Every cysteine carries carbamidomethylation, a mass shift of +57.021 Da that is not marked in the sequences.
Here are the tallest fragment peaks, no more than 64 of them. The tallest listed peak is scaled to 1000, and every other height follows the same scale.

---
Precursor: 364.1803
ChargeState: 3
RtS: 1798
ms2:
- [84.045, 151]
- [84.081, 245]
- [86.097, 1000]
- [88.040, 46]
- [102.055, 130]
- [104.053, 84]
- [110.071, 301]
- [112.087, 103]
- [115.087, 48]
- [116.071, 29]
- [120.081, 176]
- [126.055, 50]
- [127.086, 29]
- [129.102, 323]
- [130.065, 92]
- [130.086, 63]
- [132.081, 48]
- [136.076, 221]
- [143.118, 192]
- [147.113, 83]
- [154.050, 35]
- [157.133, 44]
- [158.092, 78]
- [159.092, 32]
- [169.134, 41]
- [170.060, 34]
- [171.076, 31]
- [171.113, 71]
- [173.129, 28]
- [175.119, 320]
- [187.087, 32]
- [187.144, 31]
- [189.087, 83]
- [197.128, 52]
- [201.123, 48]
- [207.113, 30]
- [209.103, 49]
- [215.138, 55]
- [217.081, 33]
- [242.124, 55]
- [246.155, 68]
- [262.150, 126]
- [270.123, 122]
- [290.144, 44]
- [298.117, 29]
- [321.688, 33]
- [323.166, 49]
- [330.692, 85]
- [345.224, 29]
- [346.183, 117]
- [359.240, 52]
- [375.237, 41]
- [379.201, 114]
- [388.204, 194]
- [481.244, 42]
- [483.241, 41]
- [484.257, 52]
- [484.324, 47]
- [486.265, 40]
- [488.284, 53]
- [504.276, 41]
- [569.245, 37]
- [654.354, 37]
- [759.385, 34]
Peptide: EWDRELSR
How sure: very high
Mods: none; Elemental formula: C46H71N15O16; Bond coverage: 7 of 7; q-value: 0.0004; Measured neutral mass: 1089.519 Da; Order not fixed by the main ion series: none
Matched peaks:
ion	m/z
y1	175.12
y2	262.15
y3	375.24
y4	504.28
y5++	330.69
y6++	388.20
y7++	481.24
y1-NH3	158.09
y4-H2O	486.27
y5-H2O++	321.69
y6-H2O++	379.20
b2-H2O	298.12
b4-H2O	569.25
a1	102.06
immonium E-H2O	84.05
immonium L/I	86.10
immonium D	88.04
immonium R-NH3	112.09
immonium W	159.09

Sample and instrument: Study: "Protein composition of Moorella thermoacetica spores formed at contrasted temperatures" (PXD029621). The sample was taken from Moorella thermoacetica ATCC 39073. The study asks how sporulation temperature affects the structure and protein composition of Moorella thermoacetica spores. Spores were produced at the optimal (55 °C) or low-limit (45 °C) temperature, and total spore protein extracts were compared by label-free shotgun proteomics on three biological replicates per temperature. The sample: strain: ATCC 39073; material: spores; treatment: sporulation at 55 °C; medium: meat liver agar; extract: total spore protein extract. The sample was digested using trypsin. The mass spectrometer used was Exactive Plus, with HCD as the fragmentation method.